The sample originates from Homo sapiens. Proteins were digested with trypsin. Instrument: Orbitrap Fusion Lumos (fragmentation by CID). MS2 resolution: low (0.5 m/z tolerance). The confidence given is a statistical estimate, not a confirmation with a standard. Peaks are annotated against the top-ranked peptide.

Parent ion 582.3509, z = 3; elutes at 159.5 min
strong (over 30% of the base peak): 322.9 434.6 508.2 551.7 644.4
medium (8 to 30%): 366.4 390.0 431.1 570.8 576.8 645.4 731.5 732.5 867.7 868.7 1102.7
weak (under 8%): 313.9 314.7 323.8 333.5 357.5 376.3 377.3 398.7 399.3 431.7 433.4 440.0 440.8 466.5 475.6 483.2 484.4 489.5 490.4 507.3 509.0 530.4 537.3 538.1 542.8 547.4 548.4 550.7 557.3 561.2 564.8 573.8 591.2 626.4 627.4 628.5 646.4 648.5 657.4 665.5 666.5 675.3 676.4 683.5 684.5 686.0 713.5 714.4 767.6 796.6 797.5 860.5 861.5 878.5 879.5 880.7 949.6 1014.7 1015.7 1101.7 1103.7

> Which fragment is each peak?
- y1, 376.3
- y2, 433.4
- y3, 547.4
- y4, 644.4
- y4(2+), 322.9
- y5, 731.5
- y5(2+), 366.4
- y6, 878.5
- y6(2+), 440.0
- y7, 949.6
- b5, 683.5
- b6, 796.6
- b7, 867.7
- b7(2+), 434.6
- b8, 1014.7
- b8(2+), 508.2
- b9, 1101.7
- b9(2+), 551.7
- y4-H2O, 626.4
- y4-NH3, 627.4
- y6-H2O(2+), 431.1
- b5-H2O, 665.5
- b6-H2O(2+), 390.0
- b12-H2O(2+), 676.4
- precursor-H2O(3+), 576.8
- y1 iso1, 377.3
- y4-NH3 iso1, 628.5
- y4 iso1, 645.4
- b5-H2O iso1, 666.5

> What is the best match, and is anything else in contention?
(+229.16)-GPVLSLAFSPNGK(+229.16) (very strong)

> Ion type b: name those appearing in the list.
b5, b6, b7, b8 and b9.